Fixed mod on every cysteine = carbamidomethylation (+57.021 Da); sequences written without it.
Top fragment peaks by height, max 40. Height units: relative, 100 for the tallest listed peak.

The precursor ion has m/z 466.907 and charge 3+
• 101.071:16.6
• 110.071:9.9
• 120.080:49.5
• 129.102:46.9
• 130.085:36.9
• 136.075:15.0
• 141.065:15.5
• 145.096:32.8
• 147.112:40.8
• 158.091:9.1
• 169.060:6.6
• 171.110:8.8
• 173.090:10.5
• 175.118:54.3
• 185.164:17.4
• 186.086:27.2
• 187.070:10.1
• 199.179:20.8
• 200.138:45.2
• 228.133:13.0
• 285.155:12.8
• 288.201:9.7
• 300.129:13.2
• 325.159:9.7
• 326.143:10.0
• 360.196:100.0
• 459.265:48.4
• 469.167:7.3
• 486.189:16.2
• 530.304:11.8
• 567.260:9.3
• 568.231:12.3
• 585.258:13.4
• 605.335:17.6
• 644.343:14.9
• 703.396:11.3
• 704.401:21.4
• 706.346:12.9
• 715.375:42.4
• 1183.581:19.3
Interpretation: ADNGQVVANAVGQR (0.99)
Formula: C56H95N21O21 | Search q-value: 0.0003 | Neutral mass: 1397.699 Da
Identified fragments: 101.071 is immonium Q; 158.091 is y1-NH3; 169.060 is b2-H2O; 175.118 is y1; 187.070 is b2; 228.133 is AVG internal; 285.155 is GQV internal; 300.129 is NGQ internal; 360.196 is y3; 459.265 is y4; 469.167 is b5-NH3; 486.189 is b5; 530.304 is y5; 568.231 is b6-NH3; 585.258 is b6; 644.343 is y6; 715.375 is y7

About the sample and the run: Cleaved with trypsin. Instrument = Q Exactive. Charge deconvolution was applied to those fragments whose charge was readable.